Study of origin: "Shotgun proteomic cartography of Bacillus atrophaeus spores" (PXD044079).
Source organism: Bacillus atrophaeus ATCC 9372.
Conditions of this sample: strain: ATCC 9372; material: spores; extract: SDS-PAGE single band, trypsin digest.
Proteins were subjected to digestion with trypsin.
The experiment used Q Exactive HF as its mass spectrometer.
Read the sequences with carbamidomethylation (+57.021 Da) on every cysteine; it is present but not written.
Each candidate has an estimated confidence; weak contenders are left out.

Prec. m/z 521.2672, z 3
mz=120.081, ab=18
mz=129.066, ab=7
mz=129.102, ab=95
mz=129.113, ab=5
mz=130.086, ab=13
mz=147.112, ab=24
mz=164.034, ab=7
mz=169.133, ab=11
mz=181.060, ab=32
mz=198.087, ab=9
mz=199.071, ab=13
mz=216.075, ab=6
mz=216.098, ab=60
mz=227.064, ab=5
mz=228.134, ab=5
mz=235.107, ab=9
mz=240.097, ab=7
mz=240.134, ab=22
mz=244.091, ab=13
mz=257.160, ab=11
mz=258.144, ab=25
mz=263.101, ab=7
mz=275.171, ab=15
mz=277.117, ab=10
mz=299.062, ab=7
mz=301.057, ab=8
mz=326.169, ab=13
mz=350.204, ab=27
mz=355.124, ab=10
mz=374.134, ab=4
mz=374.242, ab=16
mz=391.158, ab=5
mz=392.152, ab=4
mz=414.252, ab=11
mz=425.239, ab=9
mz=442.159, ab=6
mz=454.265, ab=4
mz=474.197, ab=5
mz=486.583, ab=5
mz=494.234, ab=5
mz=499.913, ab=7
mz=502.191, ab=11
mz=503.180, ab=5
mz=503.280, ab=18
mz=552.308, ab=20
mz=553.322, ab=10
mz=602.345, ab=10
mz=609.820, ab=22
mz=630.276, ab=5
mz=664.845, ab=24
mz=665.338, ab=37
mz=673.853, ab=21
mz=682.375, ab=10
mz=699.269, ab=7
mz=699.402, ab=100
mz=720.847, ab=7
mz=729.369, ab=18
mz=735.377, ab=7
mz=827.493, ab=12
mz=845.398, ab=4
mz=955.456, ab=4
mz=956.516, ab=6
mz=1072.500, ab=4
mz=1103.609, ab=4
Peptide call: SQQDFEKPVEVQK
Confidence: very high
Modifications: none
Precursor error: +0.9 ppm
Intensity explained: 76%
Bond coverage: 10 of 12
Protein: Dihydrolipoyllysine-residue succinyltransferase component of 2-oxoglutarate dehydrogenase complex (BATR1942_08350, A0ABM5LXY8)
Residues whose order the peaks leave open: S1-Q2, F5-E6
Peak assignments: 699.402 (y6); 129.102 (y1-H2O); 216.098 (b2); 665.338 (y11-NH3²⁺); 350.204 (y6²⁺); 258.144 (y2-NH3); 147.112 (y1); 664.845 (y11-H2O²⁺); 609.820 (y10²⁺); 673.853 (y11²⁺); 552.308 (y9²⁺); 503.280 (y4); 120.081 (imm F); 729.369 (y12-NH3²⁺); 374.242 (y3); 275.171 (y2); 244.091 (internal-QD); 199.071 (b2-NH3); 326.169 (internal-PVE); 130.086 (y1-NH3); 827.493 (y7); 257.160 (y2-H2O); 414.252 (y7²⁺); 682.375 (y6-NH3); 277.117 (internal-FE); 602.345 (y5); 198.087 (b2-H2O); 235.107 (internal-DF-CO); 425.239 (internal-PVEV); 263.101 (internal-DF); 442.159 (b4-NH3); 391.158 (internal-QDF); 228.134 (internal-VQ); 1103.609 (y9); 454.265 (internal-EKPV)